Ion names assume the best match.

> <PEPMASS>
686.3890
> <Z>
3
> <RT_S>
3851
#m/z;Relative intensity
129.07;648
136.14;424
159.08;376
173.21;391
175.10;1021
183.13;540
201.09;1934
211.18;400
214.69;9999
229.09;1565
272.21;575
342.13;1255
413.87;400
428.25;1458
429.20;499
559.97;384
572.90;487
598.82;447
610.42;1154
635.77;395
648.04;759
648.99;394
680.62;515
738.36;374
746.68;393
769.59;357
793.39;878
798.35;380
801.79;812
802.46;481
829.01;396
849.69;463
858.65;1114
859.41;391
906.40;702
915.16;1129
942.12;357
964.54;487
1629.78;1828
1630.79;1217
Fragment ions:
175.10	y1 +R
428.25	y3 +PR
214.69	y3++
272.21	y4++ +D
413.87	y7++ +LVA
598.82	y10++ +RTL
738.36	y12++ +YD
801.79	y13++ +Q
858.65	y14++ +I
572.90	y14+++
915.16	y15++ +L
610.42	y15+++
229.09	b2 +DI
342.13	b3 +L
559.97	b9++
1629.78	b14
942.12	b16++ +PR
849.69	y14-H2O++
211.18	b2-H2O
201.09	a2
793.39	y13-NH3++ or y13-H2O++
680.62	p-H2O+++
136.14	Imm-Y
429.20	y3 M+1
1630.79	b14 M+1
Top candidate: DILIQYDRTLLVADPRR
Assignment confidence: secure
Not ruled out: -
Mods: none | Elemental formula: C91H153N27O27 | Calculated monoisotopic mass: 2056.1429 Da | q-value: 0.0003 | From protein: Small ribosomal subunit protein uS9 (Rps16, P14131) | Residues: 110-126 | Protein's organism: Mus musculus | Stretches of unproven order: D1-I2, Y6-D7, R8-T9, L11-A13, P15-R16

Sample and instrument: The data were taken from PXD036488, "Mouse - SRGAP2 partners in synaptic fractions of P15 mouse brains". The origin of the sample is Mus musculus. Sample details: strain: Swiss; material: brain synaptic membrane fraction; time: postnatal day 15; extract: co-immunoprecipitation, on-bead tryptic digest. The protease used was trypsin. Spectra were acquired by HCD fragmentation; the instrument was Orbitrap Fusion. Low-resolution MS/MS; allow 0.5 m/z on fragment masses.